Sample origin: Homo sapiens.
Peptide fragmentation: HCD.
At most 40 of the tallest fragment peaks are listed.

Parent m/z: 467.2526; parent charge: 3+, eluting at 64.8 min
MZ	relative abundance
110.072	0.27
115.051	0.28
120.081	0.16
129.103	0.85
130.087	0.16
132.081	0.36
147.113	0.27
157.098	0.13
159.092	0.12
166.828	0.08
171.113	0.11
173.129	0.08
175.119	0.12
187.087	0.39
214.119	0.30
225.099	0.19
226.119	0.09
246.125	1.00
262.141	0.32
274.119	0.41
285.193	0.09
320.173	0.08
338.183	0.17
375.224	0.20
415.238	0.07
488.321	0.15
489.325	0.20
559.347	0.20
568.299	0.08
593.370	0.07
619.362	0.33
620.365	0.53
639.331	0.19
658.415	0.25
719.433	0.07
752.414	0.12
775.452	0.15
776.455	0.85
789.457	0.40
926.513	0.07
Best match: SWISHMVALLDK (99%)
Modified residues: none
Calculated mass: 1398.7330 Da
Measured neutral mass: 1398.736 Da
Order not fixed by the main ion series: S1-W2, I3-S4, A8-L9
Peaks accounted for: 147.11 -> y1 +K, 262.14 -> y2 +D, 375.22 -> y3 +L, 559.35 -> y5 +AL, 658.42 -> y6 +V, 789.46 -> y7 +M, 926.51 -> y8 +H, 274.12 -> b2 +SW, 129.10 -> y1-H2O, 130.09 -> y1-NH3, 246.13 -> a2, 320.17 -> ISH-H2O internal, 338.18 -> ISH internal, 415.24 -> MVAL internal, 110.07 -> imm(H), 159.09 -> imm(W)